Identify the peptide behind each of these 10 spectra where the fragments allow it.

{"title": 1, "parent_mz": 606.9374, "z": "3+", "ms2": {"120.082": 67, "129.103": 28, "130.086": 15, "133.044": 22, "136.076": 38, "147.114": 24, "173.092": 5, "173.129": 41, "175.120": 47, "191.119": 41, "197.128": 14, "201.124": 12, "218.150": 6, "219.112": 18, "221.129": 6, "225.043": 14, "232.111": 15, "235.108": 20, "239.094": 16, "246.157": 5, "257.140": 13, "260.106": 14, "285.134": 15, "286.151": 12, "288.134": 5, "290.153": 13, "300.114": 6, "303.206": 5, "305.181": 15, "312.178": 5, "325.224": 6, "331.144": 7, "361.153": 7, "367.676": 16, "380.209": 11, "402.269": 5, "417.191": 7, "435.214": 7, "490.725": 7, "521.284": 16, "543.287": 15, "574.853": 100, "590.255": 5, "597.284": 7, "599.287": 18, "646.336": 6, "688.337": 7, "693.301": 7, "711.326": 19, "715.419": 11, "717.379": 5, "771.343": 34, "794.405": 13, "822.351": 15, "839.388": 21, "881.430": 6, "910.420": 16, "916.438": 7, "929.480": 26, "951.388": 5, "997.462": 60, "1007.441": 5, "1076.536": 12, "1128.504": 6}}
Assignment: SLC[Carbamidomethyl]VAC[Carbamidomethyl]GSNVGDGTEHR (fair, 75%)
Fragment annotation: 133.04 -> immonium C(cam) | 173.13 -> a2 | 175.12 -> y1 | 201.12 -> b2 | 312.18 -> y2 | 361.15 -> b3 | 599.29 -> y5 | 771.34 -> y7 | 1128.50 -> y11

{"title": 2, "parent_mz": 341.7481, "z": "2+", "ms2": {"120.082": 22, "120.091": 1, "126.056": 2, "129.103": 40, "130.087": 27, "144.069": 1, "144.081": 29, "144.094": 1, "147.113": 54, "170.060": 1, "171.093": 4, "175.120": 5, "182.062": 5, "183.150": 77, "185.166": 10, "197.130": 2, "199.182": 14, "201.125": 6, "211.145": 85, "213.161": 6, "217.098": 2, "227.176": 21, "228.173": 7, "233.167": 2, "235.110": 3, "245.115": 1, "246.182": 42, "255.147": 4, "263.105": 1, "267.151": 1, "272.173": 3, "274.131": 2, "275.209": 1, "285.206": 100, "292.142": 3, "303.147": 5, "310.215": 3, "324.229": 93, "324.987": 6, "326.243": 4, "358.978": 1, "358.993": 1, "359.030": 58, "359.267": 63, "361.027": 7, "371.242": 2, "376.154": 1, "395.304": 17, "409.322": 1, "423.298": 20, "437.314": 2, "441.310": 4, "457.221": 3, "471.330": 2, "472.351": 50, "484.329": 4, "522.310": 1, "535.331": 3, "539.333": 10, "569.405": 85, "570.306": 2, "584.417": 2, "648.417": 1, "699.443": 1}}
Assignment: no peptide assigned

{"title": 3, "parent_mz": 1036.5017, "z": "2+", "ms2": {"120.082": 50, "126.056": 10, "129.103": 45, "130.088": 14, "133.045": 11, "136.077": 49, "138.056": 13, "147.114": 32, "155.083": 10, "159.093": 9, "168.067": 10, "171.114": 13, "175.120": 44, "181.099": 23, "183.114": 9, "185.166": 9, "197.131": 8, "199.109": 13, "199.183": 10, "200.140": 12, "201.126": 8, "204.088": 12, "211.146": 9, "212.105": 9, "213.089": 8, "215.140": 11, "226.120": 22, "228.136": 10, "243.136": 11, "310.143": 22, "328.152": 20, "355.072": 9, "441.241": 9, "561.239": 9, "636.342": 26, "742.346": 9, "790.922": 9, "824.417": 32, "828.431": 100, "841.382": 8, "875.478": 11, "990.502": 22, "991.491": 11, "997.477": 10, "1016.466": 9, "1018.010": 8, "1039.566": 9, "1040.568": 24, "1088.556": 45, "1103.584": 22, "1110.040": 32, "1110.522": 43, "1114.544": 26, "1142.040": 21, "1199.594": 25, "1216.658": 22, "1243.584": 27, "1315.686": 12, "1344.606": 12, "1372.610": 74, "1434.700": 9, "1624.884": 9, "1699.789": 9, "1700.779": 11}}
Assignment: no reliable match

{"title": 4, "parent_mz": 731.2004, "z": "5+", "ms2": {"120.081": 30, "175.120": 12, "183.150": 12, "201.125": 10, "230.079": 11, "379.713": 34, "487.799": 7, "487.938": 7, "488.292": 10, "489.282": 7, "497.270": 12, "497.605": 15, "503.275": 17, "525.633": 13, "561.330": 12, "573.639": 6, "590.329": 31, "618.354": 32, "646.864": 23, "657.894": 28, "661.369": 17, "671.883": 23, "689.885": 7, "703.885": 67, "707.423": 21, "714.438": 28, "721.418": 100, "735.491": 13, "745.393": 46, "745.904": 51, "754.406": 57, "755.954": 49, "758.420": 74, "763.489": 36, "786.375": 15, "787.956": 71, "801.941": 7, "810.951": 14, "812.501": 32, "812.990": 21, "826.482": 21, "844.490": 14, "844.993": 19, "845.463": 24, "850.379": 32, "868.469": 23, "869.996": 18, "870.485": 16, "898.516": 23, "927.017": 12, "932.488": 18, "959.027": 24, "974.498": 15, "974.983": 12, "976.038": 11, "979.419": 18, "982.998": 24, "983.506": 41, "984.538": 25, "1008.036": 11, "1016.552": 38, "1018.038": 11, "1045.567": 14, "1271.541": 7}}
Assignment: none found

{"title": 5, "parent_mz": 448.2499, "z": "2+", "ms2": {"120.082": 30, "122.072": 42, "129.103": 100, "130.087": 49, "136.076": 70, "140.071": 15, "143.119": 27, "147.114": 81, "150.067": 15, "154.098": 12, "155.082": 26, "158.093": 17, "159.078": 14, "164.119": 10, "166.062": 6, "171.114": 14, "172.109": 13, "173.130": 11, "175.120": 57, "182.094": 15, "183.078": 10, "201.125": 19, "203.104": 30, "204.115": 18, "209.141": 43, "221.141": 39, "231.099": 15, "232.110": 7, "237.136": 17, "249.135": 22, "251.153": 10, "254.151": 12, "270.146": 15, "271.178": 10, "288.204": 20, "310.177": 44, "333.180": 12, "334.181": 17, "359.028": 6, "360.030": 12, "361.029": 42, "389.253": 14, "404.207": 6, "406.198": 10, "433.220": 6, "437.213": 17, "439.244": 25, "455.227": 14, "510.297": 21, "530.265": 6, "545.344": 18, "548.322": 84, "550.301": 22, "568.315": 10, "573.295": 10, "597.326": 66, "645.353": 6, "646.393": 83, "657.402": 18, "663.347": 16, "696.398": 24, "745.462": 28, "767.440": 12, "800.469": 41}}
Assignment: QAVSSLYK (firm, 98%)
Fragment annotation: 129.10 -> y1-H2O | 130.09 -> y1-NH3 | 136.08 -> immonium Y | 147.11 -> y1 | 172.11 -> a2 | 182.09 -> b2-H2O | 183.08 -> b2-NH3 | 271.18 -> a3 | 310.18 -> y2 | 439.24 -> prec-H2O++ | 455.23 -> b5-H2O | 510.30 -> y4 | 568.32 -> b6-H2O | 597.33 -> y5 | 696.40 -> y6 | 767.44 -> y7

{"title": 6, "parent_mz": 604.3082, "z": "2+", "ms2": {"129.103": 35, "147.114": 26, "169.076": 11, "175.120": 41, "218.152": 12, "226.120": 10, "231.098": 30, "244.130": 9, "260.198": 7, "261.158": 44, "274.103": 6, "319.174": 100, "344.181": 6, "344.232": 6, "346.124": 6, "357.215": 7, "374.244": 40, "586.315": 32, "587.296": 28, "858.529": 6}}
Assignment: unknown

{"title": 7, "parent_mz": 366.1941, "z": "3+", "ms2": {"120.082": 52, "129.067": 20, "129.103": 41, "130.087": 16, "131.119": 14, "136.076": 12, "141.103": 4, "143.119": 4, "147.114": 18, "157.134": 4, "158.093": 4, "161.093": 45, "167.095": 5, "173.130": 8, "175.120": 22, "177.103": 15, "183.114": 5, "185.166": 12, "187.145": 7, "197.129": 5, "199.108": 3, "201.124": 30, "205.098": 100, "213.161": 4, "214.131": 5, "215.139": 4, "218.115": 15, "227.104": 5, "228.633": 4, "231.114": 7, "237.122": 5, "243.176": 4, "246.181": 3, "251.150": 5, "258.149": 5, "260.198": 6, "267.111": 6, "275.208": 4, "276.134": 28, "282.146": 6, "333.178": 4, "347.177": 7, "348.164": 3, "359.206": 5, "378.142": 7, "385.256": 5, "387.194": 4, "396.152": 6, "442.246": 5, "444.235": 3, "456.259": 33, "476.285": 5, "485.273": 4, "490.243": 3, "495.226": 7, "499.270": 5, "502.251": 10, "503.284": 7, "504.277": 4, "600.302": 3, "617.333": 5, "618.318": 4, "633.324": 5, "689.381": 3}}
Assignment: HEEVVEQVK (good, 85%)
Fragment annotation: 129.10 -> y1-H2O | 130.09 -> y1-NH3 | 147.11 -> y1 | 246.18 -> y2 | 267.11 -> b2 | 378.14 -> b3-H2O | 396.15 -> b3 | 485.27 -> y4-H2O | 495.23 -> b4 | 503.28 -> y4

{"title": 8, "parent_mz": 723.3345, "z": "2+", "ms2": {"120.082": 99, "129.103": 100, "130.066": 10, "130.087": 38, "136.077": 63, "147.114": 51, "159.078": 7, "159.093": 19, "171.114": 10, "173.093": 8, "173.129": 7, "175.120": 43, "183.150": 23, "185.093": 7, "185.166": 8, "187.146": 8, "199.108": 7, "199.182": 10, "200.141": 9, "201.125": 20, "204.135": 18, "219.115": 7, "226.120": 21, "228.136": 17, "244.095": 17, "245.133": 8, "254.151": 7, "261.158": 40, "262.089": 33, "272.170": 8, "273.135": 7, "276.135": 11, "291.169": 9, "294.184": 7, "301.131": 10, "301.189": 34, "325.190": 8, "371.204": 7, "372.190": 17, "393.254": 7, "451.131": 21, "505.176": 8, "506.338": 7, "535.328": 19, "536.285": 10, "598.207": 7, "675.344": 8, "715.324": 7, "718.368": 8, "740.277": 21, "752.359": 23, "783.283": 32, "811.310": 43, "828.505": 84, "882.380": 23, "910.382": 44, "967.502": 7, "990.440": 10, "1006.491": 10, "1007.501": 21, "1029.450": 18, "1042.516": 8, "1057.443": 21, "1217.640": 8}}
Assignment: no reliable match

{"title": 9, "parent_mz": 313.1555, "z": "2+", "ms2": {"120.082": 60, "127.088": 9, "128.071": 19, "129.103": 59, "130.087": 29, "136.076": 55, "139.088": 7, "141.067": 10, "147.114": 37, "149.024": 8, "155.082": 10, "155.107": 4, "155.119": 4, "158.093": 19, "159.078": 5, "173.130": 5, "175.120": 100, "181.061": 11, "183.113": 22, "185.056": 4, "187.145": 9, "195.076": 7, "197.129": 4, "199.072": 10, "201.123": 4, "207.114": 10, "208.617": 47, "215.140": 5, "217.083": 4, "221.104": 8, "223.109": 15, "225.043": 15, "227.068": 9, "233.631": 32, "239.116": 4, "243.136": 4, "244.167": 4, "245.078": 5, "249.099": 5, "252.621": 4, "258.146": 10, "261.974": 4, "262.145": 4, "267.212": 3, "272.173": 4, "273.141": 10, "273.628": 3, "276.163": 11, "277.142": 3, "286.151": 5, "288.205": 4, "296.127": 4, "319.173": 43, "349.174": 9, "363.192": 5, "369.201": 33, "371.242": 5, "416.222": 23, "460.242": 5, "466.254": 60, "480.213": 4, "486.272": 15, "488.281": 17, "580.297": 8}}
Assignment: not identified

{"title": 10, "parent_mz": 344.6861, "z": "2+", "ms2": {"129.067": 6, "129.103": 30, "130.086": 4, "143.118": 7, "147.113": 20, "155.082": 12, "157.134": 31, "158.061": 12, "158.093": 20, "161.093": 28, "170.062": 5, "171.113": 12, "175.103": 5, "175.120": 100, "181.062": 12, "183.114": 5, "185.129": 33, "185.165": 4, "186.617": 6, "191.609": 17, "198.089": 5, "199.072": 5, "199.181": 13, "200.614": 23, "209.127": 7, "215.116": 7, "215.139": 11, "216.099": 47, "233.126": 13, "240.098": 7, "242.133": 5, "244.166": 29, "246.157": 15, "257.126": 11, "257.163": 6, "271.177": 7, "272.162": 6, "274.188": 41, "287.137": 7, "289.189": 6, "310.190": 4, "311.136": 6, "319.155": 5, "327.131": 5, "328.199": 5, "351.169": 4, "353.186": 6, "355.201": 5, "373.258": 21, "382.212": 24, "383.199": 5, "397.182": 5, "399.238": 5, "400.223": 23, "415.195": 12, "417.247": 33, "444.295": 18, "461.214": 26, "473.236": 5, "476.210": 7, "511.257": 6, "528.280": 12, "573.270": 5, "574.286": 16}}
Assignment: LASQQAA (speculative, 30%)
Fragment annotation: 157.13 -> a2 | 161.09 -> y2 | 185.13 -> b2 | 244.17 -> a3 | 272.16 -> b3 | 287.14 -> internal-ASQ | 382.21 -> b4-H2O | 383.20 -> b4-NH3 | 400.22 -> b4 | 415.20 -> internal-ASQQ | 511.26 -> b5-NH3 | 528.28 -> b5

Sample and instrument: Taxon: Arabidopsis thaliana. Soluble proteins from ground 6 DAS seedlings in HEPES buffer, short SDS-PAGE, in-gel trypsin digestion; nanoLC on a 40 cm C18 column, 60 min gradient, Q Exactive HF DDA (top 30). enzyme=trypsin.